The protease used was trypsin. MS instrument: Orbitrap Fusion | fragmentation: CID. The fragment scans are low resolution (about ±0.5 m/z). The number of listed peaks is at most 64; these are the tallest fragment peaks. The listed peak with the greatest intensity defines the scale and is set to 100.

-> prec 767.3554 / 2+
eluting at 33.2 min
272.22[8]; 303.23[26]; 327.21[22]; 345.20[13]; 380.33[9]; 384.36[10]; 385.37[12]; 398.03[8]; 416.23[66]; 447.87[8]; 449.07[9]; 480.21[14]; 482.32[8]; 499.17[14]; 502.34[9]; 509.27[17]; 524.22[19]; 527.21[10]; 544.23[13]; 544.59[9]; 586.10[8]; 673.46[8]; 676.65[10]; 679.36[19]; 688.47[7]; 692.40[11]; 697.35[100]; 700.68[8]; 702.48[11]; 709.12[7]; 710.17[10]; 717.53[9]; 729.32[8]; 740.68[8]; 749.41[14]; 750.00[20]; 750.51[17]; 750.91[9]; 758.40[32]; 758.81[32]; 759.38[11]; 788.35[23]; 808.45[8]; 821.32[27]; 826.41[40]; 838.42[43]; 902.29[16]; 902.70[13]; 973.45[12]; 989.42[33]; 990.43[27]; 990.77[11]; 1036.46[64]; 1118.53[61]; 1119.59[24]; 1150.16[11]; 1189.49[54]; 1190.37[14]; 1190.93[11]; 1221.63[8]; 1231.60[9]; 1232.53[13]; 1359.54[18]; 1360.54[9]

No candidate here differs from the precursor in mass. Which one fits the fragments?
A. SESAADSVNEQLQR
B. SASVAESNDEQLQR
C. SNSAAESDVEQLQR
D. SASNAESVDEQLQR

B (SASVAESNDEQLQR).

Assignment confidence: 99%
Identified fragments:
303.23,y2
327.21,b4-18
345.20,b4
398.03,b5-18
416.23,y3 or b5
527.21,b6-18
544.23,y4
586.10,y10-18^2
673.46,y5
688.47,y12^2
729.32,b8-17
758.40,parent-18^2
788.35,y6
902.29,y7
989.42,y8
1118.53,y9
1119.59,y9 iso1
1189.49,y10
1190.37,y10 iso1
1231.60,b12
1359.54,b13
1360.54,b13 iso1